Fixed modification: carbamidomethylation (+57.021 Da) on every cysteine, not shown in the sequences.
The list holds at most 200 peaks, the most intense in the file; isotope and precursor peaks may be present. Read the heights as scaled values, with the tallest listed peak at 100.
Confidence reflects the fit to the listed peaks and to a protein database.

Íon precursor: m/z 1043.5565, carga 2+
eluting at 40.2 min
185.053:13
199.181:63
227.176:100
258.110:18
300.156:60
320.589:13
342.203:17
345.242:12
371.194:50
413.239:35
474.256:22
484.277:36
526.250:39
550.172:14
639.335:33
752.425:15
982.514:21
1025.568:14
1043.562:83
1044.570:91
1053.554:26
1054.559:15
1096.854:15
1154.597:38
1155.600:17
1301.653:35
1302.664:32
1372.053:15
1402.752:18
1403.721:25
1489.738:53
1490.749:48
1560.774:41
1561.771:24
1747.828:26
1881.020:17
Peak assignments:
* 526.250 = y4
* 639.335 = y5 +I
* 752.425 = y6 +I
* 982.514 = y8 +TE
* 1053.554 = y9 +A
* 1154.597 = y10 +T
* 1301.653 = y11 +F
* 1489.738 = y13 +ST
* 1560.774 = y14 +A
* 227.176 = b2 +IL
* 199.181 = a2
* 258.110 = internal-DAA
* 300.156 = internal-IDA
* 342.203 = internal-LID
* 371.194 = internal-IDAA
* 413.239 = internal-LIDA
* 1054.559 = y9 M+1
* 1155.600 = y10 M+1
* 1302.664 = y11 M+1
* 1490.749 = y13 M+1
* 1561.771 = y14 M+1
Possible identities:
* ILIDAASTFTATEIISYEK - 99%
Chemical formula: C95H152N20O32
Theoretical neutral mass: 2085.0882 Da
Error: +4.9 ppm
Matched intensity: 65%
Bonds covered: 10 of 18
Observed mass: 2085.098 Da

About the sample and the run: Proteolytic enzyme: trypsin. Fragmentation was done with HCD.